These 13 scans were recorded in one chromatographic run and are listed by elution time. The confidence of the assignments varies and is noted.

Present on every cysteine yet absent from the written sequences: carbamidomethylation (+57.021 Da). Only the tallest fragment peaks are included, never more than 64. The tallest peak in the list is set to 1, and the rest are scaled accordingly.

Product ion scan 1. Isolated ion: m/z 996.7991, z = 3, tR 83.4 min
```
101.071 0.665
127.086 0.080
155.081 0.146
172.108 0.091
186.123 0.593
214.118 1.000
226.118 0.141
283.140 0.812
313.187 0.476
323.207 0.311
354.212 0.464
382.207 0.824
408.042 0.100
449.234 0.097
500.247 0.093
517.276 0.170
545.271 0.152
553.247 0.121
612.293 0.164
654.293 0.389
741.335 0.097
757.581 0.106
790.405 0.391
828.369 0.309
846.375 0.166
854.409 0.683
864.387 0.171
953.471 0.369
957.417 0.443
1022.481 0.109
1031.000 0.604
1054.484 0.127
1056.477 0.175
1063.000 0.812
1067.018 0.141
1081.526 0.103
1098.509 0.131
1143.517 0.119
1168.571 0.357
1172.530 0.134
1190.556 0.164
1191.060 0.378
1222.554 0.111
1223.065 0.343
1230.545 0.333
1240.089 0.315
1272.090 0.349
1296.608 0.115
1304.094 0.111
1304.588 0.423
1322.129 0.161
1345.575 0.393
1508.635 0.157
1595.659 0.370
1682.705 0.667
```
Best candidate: GPQVYTMAPPKEEM(+31.99)TQSQVSITCM(+15.99)VK
Assignment confidence: outside chance
Other possibilities: GPQVYTM(+31.99)APPKEEMTQSQVSITCM(+15.99)VK (outside chance)
Same sequence; the site is what is uncertain.
Matched peaks for the first candidate: 553.247: y4, 654.293: y5, 854.409: y7, 953.471: y8, 1081.526: y9, 1168.571: y10, 1296.608: y11, 1022.481: y17++, 1222.554: y21++, 1304.094: y22++, 155.081: b2, 283.140: b3, 382.207: b4, 545.271: b5, 1190.556: y21-CH4SO++, 1272.090: y22-CH4SO++, 127.086: a2, 354.212: a4, 517.276: a5, 323.207: internal-PPK, 101.071: imm(Q), 1191.060: y21-CH4SO++ M+1

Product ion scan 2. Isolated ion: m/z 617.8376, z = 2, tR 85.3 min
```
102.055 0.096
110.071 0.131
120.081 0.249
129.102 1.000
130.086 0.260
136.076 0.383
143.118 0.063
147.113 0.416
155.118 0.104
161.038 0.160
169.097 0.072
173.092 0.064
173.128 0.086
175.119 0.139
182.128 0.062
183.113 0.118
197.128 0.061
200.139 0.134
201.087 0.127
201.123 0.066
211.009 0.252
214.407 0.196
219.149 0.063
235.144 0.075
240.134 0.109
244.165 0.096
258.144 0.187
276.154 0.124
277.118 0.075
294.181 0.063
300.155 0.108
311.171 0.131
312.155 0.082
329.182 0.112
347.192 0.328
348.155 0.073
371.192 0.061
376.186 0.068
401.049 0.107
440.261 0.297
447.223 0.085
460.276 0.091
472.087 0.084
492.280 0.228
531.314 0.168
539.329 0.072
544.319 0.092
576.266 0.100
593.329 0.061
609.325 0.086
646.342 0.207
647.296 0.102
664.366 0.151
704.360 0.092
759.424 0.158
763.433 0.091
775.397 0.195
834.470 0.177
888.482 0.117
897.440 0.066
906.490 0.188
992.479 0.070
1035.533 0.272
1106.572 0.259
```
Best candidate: none found

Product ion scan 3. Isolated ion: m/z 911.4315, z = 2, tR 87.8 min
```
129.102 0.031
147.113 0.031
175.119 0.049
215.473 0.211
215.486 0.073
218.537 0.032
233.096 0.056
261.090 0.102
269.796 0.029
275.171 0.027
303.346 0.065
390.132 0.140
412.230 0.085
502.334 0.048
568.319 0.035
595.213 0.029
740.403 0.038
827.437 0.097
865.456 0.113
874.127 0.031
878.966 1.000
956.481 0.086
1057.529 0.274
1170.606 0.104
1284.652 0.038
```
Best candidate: MEEFNITESTAGVHGAK isolated at M+1
Assignment confidence: secure
Matched peaks: 147.113: y1, 275.171: y3, 412.230: y4, 568.319: y6, 740.403: y8, 827.437: y9, 956.481: y10, 1057.529: y11, 1170.606: y12, 1284.652: y13, 261.090: b2, 390.132: b3, 129.102: y1-H2O, 233.096: a2

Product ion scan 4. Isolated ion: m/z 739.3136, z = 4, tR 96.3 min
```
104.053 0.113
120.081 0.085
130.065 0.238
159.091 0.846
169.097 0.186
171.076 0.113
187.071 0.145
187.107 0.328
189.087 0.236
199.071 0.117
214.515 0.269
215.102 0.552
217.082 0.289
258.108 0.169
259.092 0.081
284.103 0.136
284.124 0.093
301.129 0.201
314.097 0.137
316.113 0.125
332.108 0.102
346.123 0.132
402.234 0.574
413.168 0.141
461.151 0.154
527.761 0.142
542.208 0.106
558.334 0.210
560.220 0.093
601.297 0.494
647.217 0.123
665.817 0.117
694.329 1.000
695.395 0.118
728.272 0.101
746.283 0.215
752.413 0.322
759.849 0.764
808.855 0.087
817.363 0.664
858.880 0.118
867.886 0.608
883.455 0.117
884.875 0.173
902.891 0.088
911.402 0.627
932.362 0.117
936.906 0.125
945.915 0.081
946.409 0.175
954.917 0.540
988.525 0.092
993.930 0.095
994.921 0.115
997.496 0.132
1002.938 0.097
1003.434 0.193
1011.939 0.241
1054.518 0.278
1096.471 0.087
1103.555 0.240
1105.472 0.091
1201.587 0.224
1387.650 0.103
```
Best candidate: unknown

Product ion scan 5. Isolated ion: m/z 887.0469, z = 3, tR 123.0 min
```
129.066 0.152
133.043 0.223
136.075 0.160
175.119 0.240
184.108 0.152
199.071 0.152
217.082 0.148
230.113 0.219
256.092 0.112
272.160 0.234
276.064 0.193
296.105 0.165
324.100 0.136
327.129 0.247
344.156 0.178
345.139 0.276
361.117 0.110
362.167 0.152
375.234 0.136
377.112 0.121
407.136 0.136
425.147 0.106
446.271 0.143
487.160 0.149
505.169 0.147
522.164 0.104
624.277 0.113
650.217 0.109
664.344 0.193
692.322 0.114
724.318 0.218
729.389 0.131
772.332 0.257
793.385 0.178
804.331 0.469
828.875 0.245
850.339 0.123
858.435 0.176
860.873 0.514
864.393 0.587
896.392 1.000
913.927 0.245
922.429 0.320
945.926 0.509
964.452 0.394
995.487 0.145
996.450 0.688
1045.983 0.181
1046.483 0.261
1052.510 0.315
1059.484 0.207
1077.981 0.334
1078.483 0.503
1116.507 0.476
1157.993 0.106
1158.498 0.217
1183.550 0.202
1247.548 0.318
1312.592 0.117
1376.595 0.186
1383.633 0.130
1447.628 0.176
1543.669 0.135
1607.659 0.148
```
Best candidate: AGTS(+27.99)CYTVALCAEMGHEEAM(+15.99)ASIR
Assignment confidence: favoured
Other possibilities: AGT(+27.99)SCYTVALCAEMGHEEAM(+15.99)ASIR (outside chance)
Same sequence; the site is what is uncertain.
Matched peaks for the first candidate: 175.119: y1, 375.234: y3, 446.271: y4, 664.344: y6, 793.385: y7, 922.429: y8, 1059.484: y9, 1116.507: y10, 1247.548: y11, 624.277: y11++, 1376.595: y12, 1447.628: y13, 724.318: y13++, 1607.659: y14, 804.331: y14++, 860.873: y15++, 896.392: y16++, 945.926: y17++, 996.450: y18++, 1077.981: y19++, 1157.993: y20++, 129.066: b2, 230.113: b3, 345.139: b4, 505.169: b5, 729.389: y7-CH4SO, 995.487: y9-CH4SO, 1052.510: y10-CH4SO, 1183.550: y11-CH4SO, 1312.592: y12-CH4SO, 1383.633: y13-CH4SO, 692.322: y13-CH4SO++, 772.332: y14-CH4SO++, 828.875: y15-CH4SO++, 864.393: y16-CH4SO++, 913.927: y17-CH4SO++, 964.452: y18-CH4SO++, 1045.983: y19-CH4SO++, 327.129: b4-H2O, 487.160: b5-H2O, 650.217: b6-H2O, 850.339: b8-H2O, 199.071: internal-TS(+27.99)-H2O, 217.082: internal-TS(+27.99), 272.160: internal-TVA, 276.064: internal-S(+27.99)C, 296.105: internal-CY-CO, 324.100: internal-CY, 361.117: internal-CAE, 377.112: internal-TS(+27.99)C, 407.136: internal-CYT-H2O, 425.147: internal-CYT, 133.043: imm(C(cam)), 136.075: imm(Y), 1046.483: y19-CH4SO++ M+1, 1078.483: y19++ M+1, 1158.498: y20++ M+1

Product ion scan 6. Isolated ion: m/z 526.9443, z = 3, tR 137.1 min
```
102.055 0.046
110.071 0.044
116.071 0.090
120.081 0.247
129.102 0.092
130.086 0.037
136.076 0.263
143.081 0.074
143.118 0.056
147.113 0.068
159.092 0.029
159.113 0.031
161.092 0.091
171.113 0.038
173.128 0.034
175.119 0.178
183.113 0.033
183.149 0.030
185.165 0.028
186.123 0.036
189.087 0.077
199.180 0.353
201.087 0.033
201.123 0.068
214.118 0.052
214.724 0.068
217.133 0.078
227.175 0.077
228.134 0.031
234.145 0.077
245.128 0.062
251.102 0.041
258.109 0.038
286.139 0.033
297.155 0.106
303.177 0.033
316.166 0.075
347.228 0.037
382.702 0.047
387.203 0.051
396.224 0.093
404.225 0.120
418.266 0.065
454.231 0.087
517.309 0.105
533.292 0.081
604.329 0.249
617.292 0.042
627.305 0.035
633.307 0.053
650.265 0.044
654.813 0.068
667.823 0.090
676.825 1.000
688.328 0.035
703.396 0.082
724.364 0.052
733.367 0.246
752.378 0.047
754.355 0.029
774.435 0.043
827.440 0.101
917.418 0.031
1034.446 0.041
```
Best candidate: IISTISDYFLTQR, carrying a sodium ion in place of a proton (+21.982 Da) at an undetermined site
Assignment confidence: probable
Matched peaks: 175.119: y1, 303.177: y2, 404.225: y3, 517.309: y4, 827.440: y6, 633.307: y10++, 676.825: y11++, 733.367: y12++, 227.175: b2, 752.378: b7, 1034.446: y8-NH3, 667.823: y11-H2O++, 724.364: y12-H2O++, 199.180: a2, 161.092: internal-ST-CO, 173.128: internal-IS-CO, 183.113: internal-IS-H2O, 189.087: internal-ST, 201.123: internal-IS, 120.081: imm(F), 136.076: imm(Y)

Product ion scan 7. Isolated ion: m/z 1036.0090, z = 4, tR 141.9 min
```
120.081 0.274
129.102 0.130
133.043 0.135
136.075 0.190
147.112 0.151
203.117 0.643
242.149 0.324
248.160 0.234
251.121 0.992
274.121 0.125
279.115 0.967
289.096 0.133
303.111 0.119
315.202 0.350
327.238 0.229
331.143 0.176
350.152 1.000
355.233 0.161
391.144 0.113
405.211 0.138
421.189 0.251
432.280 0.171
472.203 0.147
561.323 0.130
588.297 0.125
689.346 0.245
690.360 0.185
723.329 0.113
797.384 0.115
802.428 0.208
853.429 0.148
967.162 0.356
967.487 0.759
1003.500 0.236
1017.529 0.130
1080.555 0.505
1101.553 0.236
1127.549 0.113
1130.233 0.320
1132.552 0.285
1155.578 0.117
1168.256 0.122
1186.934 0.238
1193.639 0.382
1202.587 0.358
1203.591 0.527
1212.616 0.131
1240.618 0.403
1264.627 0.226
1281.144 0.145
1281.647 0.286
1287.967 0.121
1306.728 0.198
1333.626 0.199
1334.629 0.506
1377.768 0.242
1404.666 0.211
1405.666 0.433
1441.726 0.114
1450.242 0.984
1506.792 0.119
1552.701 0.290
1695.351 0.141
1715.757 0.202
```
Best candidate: FMSACGLSSDAVPQLHQTTIYTSHEALLLNYEEALTK isolated at M+2
Assignment confidence: probable
Matched peaks: 147.112: y1, 248.160: y2, 432.280: y4, 561.323: y5, 690.360: y6, 853.429: y7, 1080.555: y9, 1193.639: y10, 1306.728: y11, 1377.768: y12, 1506.792: y13, 279.115: b2, 129.102: y1-H2O, 251.121: a2, 289.096: internal-ACG, 331.143: internal-CGL, 120.081: imm(F), 133.043: imm(C(cam)), 136.075: imm(Y)

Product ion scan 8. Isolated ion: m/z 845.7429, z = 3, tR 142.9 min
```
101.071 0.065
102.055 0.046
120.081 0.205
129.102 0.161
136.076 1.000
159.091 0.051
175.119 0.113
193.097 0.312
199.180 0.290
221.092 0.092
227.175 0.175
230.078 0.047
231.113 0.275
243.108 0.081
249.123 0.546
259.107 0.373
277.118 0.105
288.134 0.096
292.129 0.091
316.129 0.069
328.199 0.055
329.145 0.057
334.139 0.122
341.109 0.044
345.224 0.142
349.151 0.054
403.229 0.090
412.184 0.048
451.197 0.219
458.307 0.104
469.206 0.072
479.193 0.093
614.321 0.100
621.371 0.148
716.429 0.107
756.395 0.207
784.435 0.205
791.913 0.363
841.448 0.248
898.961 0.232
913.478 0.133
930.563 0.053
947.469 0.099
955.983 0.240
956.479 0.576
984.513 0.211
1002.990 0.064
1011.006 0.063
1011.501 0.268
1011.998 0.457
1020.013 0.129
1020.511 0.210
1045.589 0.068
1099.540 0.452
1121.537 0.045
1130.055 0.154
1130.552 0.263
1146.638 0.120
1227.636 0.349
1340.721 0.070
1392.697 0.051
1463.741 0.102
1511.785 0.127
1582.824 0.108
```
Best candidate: EFGYQNDVAGNIKDGE(+14.02)YYLGIR
Assignment confidence: uncertain
Other possibilities: EFGYQNDVAGNIKD(+14.02)GEYYLGIR (outside chance)
Same sequence; the site is what is uncertain.
Matched peaks for the first candidate: 175.119: y1, 345.224: y3, 458.307: y4, 621.371: y5, 784.435: y6, 984.513: y8, 1099.540: y9, 1227.636: y10, 614.321: y10++, 1340.721: y11, 1511.785: y13, 756.395: y13++, 1582.824: y14, 791.913: y14++, 841.448: y15++, 898.961: y16++, 955.983: y17++, 1020.013: y18++, 1130.055: y20++, 277.118: b2, 334.139: b3, 328.199: y3-NH3, 947.469: y17-NH3++, 1011.006: y18-H2O++, 1011.501: y18-NH3++, 1121.537: y20-NH3++, 259.107: b2-H2O, 316.129: b3-H2O, 479.193: b4-H2O, 102.055: a1, 249.123: a2, 193.097: internal-GY-CO, 221.092: internal-GY, 230.078: internal-ND, 243.108: internal-QN, 292.129: internal-YQ, 329.145: internal-NDV, 349.151: internal-GYQ, 101.071: imm(Q), 120.081: imm(F), 136.076: imm(Y), 1011.998: y18-NH3++ M+1, 1020.511: y18++ M+1, 1130.552: y20++ M+1

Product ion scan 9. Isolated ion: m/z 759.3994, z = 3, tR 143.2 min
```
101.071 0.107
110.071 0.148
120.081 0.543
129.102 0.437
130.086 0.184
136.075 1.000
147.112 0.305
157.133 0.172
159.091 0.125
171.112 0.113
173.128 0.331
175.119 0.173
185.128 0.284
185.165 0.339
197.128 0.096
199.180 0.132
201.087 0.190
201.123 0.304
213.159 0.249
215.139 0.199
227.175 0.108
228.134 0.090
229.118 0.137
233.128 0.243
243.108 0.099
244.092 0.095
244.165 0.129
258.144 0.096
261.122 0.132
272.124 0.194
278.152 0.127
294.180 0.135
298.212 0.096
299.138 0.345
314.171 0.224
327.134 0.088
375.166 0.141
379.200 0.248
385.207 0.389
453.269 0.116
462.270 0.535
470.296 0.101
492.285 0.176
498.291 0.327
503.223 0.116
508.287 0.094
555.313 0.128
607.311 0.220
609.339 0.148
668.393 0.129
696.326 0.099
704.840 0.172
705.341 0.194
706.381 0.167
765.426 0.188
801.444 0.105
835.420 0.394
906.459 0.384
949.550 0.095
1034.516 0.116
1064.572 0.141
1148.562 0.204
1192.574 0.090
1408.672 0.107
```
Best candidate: VAE(+14.02)ALLGLSPYNQAEVDITMK
Assignment confidence: probable
Matched peaks: 147.112: y1, 278.152: y2, 379.200: y3, 492.285: y4, 607.311: y5, 706.381: y6, 835.420: y7, 906.459: y8, 1034.516: y9, 1148.562: y10, 1408.672: y12, 704.840: y12++, 171.112: b2, 314.171: b3, 385.207: b4, 498.291: b5, 668.393: b7, 129.102: y1-H2O, 130.086: y1-NH3, 696.326: y12-NH3++, 470.296: a5, 258.144: internal-GLS, 298.212: internal-ALL, 375.166: internal-PYN, 503.223: internal-PYNQ, 101.071: imm(Q), 136.075: imm(Y), 705.341: y12++ M+1

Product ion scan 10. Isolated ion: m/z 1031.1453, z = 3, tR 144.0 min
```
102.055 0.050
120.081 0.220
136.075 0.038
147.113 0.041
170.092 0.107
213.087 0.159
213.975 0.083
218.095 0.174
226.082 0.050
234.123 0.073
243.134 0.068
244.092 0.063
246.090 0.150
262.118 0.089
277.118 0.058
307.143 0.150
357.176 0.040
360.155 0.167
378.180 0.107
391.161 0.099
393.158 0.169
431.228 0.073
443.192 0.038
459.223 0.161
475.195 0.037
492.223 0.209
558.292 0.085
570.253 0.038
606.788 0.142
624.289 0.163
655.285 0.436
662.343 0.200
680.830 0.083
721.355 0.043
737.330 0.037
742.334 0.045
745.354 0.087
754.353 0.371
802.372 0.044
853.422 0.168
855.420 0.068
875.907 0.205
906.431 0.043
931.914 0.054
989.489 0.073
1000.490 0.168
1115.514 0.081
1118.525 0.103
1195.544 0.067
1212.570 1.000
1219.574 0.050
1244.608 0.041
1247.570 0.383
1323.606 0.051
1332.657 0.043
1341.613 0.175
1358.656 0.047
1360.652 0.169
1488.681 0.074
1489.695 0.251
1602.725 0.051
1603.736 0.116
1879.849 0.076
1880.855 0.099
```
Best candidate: none found

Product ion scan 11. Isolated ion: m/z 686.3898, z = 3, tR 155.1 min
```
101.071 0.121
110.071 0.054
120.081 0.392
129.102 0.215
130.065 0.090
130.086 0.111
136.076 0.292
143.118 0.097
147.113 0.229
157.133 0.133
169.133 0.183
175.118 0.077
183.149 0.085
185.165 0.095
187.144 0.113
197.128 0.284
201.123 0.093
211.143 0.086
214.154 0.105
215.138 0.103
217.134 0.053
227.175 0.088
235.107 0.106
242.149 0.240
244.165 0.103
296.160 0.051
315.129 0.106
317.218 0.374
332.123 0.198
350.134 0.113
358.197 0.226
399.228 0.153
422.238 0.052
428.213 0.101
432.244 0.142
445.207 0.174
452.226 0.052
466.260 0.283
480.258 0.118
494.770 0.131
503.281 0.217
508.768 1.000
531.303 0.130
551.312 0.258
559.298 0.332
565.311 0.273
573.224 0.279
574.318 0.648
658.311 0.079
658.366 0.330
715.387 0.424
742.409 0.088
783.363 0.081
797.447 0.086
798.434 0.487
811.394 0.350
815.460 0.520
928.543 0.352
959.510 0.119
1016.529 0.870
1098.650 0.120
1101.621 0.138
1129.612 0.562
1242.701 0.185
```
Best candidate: (+26.02)-LGPQHVGPFGLLQLAADGIK
Assignment confidence: favoured
Matched peaks: 147.113: y1, 317.218: y3, 432.244: y4, 503.281: y5, 574.318: y6, 815.460: y8, 928.543: y9, 1098.650: y11, 197.128: b2, 422.238: b4, 559.298: b5, 658.366: b6, 715.387: b7, 358.197: b7++, 959.510: b9, 480.258: b9++, 1016.529: b10, 508.768: b10++, 1129.612: b11, 565.311: b11++, 1242.701: b12, 129.102: y1-H2O, 130.086: y1-NH3, 797.447: y8-H2O, 798.434: y8-NH3, 399.228: y8-H2O++, 169.133: a2, 531.303: a5, 1101.621: a11, 214.154: internal-LQ-CO, 227.175: internal-LL, 242.149: internal-LQ, 315.129: internal-AADG, 101.071: imm(Q), 110.071: imm(H), 120.081: imm(F)

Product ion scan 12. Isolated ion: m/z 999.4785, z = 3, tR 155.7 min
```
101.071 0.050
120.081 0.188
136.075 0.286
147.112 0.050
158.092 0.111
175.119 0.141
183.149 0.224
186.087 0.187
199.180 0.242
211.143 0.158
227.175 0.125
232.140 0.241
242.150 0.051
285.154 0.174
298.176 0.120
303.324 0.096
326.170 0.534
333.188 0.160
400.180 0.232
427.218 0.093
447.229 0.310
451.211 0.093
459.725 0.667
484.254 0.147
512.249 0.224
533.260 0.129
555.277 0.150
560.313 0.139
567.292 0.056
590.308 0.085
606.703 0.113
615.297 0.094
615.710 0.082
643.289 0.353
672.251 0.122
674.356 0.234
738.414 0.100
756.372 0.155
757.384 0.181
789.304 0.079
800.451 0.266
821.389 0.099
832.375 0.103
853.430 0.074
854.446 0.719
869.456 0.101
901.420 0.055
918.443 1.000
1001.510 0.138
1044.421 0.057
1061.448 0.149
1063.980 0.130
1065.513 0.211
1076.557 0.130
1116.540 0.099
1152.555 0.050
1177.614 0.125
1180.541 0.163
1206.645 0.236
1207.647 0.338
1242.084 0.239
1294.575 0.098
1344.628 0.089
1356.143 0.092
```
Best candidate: LLPLDWMPLSEQYNNDFPM(+15.99)NLNTGR isolated at M+2
Assignment confidence: probable
Matched peaks: 175.119: y1, 232.140: y2, 333.188: y3, 447.229: y4, 560.313: y5, 674.356: y6, 821.389: y7, 918.443: y8, 459.725: y8++, 1065.513: y9, 533.260: y9++, 1180.541: y10, 1294.575: y11, 227.175: b2, 738.414: b6, 869.456: b7, 158.092: y1-NH3, 854.446: y8-CH4SO, 901.420: y8-NH3, 451.211: y8-NH3++, 1001.510: y9-CH4SO, 1116.540: y10-CH4SO, 1344.628: y12-CH4SO, 199.180: a2, 183.149: internal-LP-CO, 211.143: internal-LP, 298.176: internal-PLS, 326.170: internal-PLD, 427.218: internal-PLSE, 512.249: internal-PLDW, 555.277: internal-PLSEQ, 643.289: internal-PLDWM, 101.071: imm(Q), 120.081: imm(F), 136.075: imm(Y)

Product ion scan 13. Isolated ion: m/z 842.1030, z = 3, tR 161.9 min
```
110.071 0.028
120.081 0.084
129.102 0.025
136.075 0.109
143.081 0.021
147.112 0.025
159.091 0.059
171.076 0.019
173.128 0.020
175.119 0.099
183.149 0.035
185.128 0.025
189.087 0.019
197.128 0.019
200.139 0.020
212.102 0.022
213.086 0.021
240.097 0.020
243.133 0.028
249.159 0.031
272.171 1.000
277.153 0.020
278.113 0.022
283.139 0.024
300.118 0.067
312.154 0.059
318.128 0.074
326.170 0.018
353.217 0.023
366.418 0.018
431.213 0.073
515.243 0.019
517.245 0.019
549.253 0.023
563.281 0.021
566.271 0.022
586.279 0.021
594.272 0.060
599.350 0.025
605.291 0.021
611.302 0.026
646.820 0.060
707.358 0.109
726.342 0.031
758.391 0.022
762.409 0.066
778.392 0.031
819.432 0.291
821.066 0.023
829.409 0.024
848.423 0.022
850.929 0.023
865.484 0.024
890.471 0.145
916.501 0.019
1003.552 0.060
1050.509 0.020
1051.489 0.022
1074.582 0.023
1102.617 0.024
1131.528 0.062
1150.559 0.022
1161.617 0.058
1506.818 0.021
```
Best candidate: TSEIYLAN(+0.98)SAVAAASALAGYLVDPR
Assignment confidence: probable
Matched peaks: 175.119: y1, 272.171: y2, 599.350: y5, 762.409: y6, 819.432: y7, 890.471: y8, 1003.552: y9, 1074.582: y10, 1161.617: y11, 189.087: b2, 318.128: b3, 431.213: b4, 594.272: b5, 707.358: b6, 778.392: b7, 1051.489: b10, 1150.559: b11, 171.076: b2-H2O, 300.118: b3-H2O, 143.081: internal-AA, 185.128: internal-LA, 213.086: internal-DP, 243.133: internal-EI, 249.159: internal-IY-CO, 277.153: internal-IY, 312.154: internal-VDP, 136.075: imm(Y)

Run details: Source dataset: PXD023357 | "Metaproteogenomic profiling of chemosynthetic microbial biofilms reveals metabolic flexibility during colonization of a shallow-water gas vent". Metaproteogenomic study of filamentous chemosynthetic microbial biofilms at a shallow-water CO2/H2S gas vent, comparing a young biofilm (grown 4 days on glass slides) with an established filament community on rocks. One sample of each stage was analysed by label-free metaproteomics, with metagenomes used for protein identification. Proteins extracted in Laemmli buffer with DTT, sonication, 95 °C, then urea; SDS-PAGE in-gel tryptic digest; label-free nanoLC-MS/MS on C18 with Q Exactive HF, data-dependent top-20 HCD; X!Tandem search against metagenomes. The peptides result from digestion with trypsin.